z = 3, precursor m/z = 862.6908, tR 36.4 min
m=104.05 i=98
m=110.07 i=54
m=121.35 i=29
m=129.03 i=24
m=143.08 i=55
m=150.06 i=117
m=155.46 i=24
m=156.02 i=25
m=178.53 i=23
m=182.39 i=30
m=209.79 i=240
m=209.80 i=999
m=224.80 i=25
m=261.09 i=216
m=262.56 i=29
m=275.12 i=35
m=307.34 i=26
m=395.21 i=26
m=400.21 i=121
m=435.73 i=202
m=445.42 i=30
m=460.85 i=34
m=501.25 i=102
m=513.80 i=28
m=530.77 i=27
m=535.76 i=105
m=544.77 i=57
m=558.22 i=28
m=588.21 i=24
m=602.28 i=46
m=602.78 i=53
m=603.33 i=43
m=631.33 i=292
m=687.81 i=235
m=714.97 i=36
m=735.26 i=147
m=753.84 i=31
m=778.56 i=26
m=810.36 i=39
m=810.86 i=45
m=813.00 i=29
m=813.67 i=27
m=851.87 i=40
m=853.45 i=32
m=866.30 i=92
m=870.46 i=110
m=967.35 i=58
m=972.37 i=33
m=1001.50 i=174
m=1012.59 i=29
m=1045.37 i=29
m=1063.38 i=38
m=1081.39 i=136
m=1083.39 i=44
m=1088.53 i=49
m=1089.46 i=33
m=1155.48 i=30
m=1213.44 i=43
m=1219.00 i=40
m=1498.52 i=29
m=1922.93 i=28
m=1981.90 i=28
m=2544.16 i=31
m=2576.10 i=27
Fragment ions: 104.05 imm(M); 110.07 imm(H); 143.08 b2; 150.06 y1; 261.09 y2-H2O; 275.12 int(HH); 400.21 b8^2; 435.73 b9^2; 501.25 b10^2; 535.76 b11-H2O^2; 544.77 b11^2; 602.28 b12^2; 602.78 b12^2+i; 603.33 a6; 631.33 b6; 687.81 b14^2; 735.26 y6; 810.36 b16^2; 810.86 b16^2+i; 851.87 b17-H2O^2; 866.30 y7; 870.46 b9; 967.35 y8; 1001.50 b10; 1063.38 y9-H2O; 1081.39 y9; 1088.53 b11; 1219.00 b23^2; 1498.52 y13
Likeliest peptide: AALTHHPAAMSN[Deamidated]GNMNTMGHMMEM - 0.98
Modified residues: deamidation on N12
Elemental formula: C103H164N32O34S6
Calculated mass: 2585.0412 Da
Precursor mass error: +3.6 ppm
Explained intensity: 56%
Backbone bonds with an ion: 13 of 23
Protein's organism: Homo sapiens
Precursor neutral mass: 2585.051 Da
Residues the ladder does not order: L3-H6, P7-A8, G13-N14, G19-E23

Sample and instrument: The sample was taken from Homo sapiens. Conditions of this sample: strain: U2OS; material: cells; extract: SUMO-modified peptides enriched; method: Q Exactive HF, fractionated; fraction: fraction 5. Fragmentation was done with HCD.